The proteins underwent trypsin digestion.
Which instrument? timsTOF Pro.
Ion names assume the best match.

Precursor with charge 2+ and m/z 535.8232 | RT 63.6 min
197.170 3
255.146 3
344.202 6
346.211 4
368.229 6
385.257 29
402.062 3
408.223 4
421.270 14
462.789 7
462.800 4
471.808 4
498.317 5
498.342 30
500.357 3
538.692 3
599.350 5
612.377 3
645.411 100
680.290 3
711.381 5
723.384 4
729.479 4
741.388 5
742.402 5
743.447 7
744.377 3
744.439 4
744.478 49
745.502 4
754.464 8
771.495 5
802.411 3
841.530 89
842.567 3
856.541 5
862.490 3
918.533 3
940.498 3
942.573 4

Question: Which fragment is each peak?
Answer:
m/z 385.26: y3
m/z 498.34: y4
m/z 645.41: y5
m/z 744.48: y6
m/z 841.53: y7
m/z 421.27: y7^2
m/z 942.57: y8
m/z 368.23: y3-NH3
m/z 462.79: y8-H2O^2
m/z 408.22: b5-H2O

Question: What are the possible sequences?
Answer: GATPVFIPLR [99%]

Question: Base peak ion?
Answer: The peak at m/z 645.411 is assigned to y5, which represents the last 5 residues (FIPLR), charge 1+.

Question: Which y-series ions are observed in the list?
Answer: y3, y4, y5, y6, y7 and y8.

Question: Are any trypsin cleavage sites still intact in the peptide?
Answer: No.

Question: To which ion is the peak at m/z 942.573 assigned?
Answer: At m/z 942.573: y8, corresponding to the last 8 residues (TPVFIPLR), charge 1+.